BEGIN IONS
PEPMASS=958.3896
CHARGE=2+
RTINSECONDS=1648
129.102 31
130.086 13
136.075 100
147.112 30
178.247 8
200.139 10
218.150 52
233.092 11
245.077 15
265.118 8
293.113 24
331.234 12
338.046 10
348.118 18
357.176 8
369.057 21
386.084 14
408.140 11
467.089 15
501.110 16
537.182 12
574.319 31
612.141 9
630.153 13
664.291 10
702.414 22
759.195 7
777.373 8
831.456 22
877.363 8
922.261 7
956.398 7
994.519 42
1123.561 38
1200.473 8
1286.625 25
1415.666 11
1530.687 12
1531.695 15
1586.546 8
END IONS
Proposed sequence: YC(cys)DEYEYEKNEIAK
Posterior probability: 90%
Mods: cysteinylation on C2
Intensity explained: 85%
Backbone bonds with an ion: 11 of 13
Neutral mass: 1914.765 Da
Order taken from the database: Y1-C2, N10-E11
Matched peaks:
ion	m/z
y1+	147.11
y2+	218.15
y3+	331.23
y5+	574.32
y6+	702.41
y7+	831.46
y8+	994.52
y9+	1123.56
y10+	1286.63
y11+	1415.67
y12+	1530.69
b2+	386.08
b3+	501.11
b4+	630.15
b6+	922.26
y1-H2O+	129.10
y1-NH3+	130.09
y2-H2O+	200.14
b4-H2O+	612.14
int(DE)	245.08
int(EY-CO)	265.12
int(EY)	293.11
int(C(cys)D)	338.05
int(NEI)	357.18
int(DEY)	408.14
int(C(cys)DE)	467.09
int(DEYE)	537.18
immonium Y	136.08
y12+ iso1	1531.70

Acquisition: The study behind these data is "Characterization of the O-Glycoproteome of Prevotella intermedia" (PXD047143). Biological source: Prevotella intermedia ATCC 25611 = DSM 20706. Sample details: strain: ATCC 25611. Proteins were subjected to digestion with trypsin. What were the spectra measured on? Orbitrap Fusion Lumos.